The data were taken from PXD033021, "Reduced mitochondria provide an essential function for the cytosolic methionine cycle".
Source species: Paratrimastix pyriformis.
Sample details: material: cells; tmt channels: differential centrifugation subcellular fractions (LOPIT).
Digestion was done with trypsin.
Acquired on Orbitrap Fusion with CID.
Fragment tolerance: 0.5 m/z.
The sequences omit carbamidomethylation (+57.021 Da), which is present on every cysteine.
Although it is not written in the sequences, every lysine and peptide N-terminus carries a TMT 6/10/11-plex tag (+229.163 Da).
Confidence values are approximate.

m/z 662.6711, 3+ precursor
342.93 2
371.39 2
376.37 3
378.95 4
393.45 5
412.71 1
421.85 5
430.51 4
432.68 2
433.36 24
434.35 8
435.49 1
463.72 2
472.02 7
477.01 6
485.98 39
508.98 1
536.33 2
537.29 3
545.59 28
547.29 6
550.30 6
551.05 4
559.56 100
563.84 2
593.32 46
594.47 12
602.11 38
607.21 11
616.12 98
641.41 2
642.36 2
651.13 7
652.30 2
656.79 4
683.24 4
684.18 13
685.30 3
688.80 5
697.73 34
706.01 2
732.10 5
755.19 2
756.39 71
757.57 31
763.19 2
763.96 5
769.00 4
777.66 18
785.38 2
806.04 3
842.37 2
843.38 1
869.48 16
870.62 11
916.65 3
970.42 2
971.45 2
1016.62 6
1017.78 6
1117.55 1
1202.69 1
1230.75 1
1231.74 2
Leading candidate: EGMHTGQFIYCGK
Chance of being right: 99%
Monoisotopic mass: 1984.9905 Da | Explained intensity: 76% | Species: Paratrimastix pyriformis | Residues the ladder does not order: E1-M3
Peak annotations: b8(2+) at 559.56, b9(2+) at 616.12, y4 at 756.39, y3 at 593.32, b7(2+) at 485.98, b10(2+) at 697.73, y4+i at 757.57, y2 at 433.36, b11(2+) at 777.66, y5 at 869.48, b4 at 684.18, y3+i at 594.47, b9-H2O(2+) or b9-NH3(2+) at 607.21, y5+i at 870.62, y2+i at 434.35, b8-H2O(2+) at 550.30, y6 at 1016.62, b3 at 547.29, b6(2+) at 421.85, b4+i at 685.30, y1 at 376.37, b7 at 970.42, b6 at 842.37, b7+i at 971.45, b5 at 785.38, b8 at 1117.55